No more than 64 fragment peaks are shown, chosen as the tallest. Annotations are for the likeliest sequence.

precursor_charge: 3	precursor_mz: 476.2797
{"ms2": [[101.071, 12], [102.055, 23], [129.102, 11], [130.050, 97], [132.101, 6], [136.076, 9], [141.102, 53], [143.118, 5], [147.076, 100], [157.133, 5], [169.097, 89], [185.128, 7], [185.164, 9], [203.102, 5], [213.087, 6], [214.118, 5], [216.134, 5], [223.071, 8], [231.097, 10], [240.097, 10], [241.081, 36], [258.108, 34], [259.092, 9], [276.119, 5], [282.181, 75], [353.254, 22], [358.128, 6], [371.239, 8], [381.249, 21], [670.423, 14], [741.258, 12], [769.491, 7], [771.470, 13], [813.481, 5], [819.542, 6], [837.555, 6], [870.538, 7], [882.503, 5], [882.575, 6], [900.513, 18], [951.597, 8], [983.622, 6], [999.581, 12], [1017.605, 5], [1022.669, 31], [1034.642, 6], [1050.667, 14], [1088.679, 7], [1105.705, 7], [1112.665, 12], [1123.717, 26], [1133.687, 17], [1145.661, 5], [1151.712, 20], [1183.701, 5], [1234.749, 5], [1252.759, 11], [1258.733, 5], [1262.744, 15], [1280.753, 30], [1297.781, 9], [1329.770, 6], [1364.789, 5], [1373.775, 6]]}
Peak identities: 147.076 is y1 +Q, 276.119 is y2 +E, 1258.733 is y11, 1329.770 is y12 +A, 169.097 is b2 +PA, 282.181 is b3 +L, 381.249 is b4 +V, 837.555 is b8, 951.597 is b9 +N, 1050.667 is b10 +V, 1151.712 is b11 +T, 1280.753 is b12 +E, 130.050 is y1-NH3, 258.108 is y2-H2O, 259.092 is y2-NH3, 819.542 is b8-H2O, 1262.744 is b12-H2O, 141.102 is a2, 353.254 is a4, 1022.669 is a10, 1123.717 is a11, 1252.759 is a12, 157.133 is AL-CO internal, 185.128 is AL internal, 203.102 is TE-CO internal, 213.087 is TE-H2O internal, 214.118 is NV internal, 216.134 is SK internal, 231.097 is TE internal, 101.071 is immonium Q, 102.055 is immonium E
Top candidate: PALVSKKLNVTEQ
Certainty: 99%
Mods: none
Molecular formula: C63H111N17O20
Monoisotopic mass: 1425.8191 Da
Backbone bonds with an ion: 9 of 12
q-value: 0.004
Protein match: Alpha-enolase (ENO1, P06733)
Location: 75-87
Precursor neutral mass: 1425.817 Da

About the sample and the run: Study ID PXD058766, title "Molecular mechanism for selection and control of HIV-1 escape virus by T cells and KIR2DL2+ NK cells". Species listed for the study: Homo sapiens and Human immunodeficiency virus 1. Which protease was used? None; the peptides were measured undigested. MS/MS acquired on Q Exactive HF.